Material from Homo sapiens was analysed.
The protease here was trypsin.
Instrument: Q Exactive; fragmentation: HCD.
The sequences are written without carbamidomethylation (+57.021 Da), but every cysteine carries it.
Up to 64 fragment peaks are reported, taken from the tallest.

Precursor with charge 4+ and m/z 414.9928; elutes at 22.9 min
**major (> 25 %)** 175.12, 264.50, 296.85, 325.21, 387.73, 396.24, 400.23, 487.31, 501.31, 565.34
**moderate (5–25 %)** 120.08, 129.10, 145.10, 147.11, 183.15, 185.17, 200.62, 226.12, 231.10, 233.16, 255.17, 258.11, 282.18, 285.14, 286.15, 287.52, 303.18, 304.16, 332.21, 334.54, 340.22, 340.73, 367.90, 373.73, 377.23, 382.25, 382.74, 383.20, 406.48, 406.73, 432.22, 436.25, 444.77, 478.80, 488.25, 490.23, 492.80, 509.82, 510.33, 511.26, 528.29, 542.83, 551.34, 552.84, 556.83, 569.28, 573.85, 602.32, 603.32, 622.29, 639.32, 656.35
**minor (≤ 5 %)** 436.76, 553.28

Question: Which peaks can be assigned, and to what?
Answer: 175.12 = y1 +R, 303.18 = y2 +Q, 400.23 = y3 +P, 200.62 = y3++, 528.29 = y4 +Q, 656.35 = y5 +Q, 332.21 = b5++, 396.24 = b6++ +Q, 264.50 = b6+++, 444.77 = b7++ +P, 296.85 = b7+++, 501.31 = b8++ +I, 334.54 = b8+++, 565.34 = b9++ +Q, 377.23 = b9+++, 286.15 = y2-NH3, 383.20 = y3-NH3, 511.26 = y4-NH3, 639.32 = y5-NH3, 387.73 = b6-NH3++, 436.25 = b7-NH3++, 492.80 = b8-NH3++, 556.83 = b9-NH3++, 226.12 = internal PQ

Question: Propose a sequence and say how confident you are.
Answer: RRRPPQPIQQPQR
Confidence: very strong, 99%